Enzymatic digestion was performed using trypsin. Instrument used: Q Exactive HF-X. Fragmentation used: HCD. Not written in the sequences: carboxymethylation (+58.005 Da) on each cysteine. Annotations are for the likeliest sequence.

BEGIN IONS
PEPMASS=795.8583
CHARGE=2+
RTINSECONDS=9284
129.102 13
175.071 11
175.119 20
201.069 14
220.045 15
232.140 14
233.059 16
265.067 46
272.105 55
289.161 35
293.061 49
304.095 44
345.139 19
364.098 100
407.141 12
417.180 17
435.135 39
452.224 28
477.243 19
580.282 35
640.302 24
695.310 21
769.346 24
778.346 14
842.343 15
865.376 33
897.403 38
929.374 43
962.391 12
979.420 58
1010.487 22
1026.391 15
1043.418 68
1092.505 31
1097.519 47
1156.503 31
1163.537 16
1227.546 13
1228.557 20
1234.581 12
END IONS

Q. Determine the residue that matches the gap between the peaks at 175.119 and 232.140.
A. With a residue mass of 57.021, glycine (G) matches the gap of 57.021.

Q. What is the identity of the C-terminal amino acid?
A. R, arginine.

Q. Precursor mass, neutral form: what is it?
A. Applying (m/z − 1.00728) × 2 yields 1589.702 Da.

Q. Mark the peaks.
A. y1 +R at 175.119 | y2 +G at 232.140 | y5 +GTS at 477.243 | y6 +Y at 640.302 | y7 +E at 769.346 | y8 +Q at 897.403 | y9 +L at 1010.487 | y10 +S at 1097.519 | y11 +M at 1228.557 | b2 +SS at 175.071 | b4-H2O at 345.139

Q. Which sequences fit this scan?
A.
1) SSSTMSLQEYGTSGR (confidence 0.99)
Likely interfering peptide: MCAALNSM[+15.9949]DQYGGR, charge 2, m/z 795.82; its peaks: y3 at 289.161 | b2 at 293.061 | b3 at 364.098 | b4 at 435.135 | y4 at 452.224 | y5 at 580.282 | y6 at 695.310 | y7 at 842.343 | y8 at 929.374 | y9 at 1043.418 | y10 at 1156.503 | y11 at 1227.546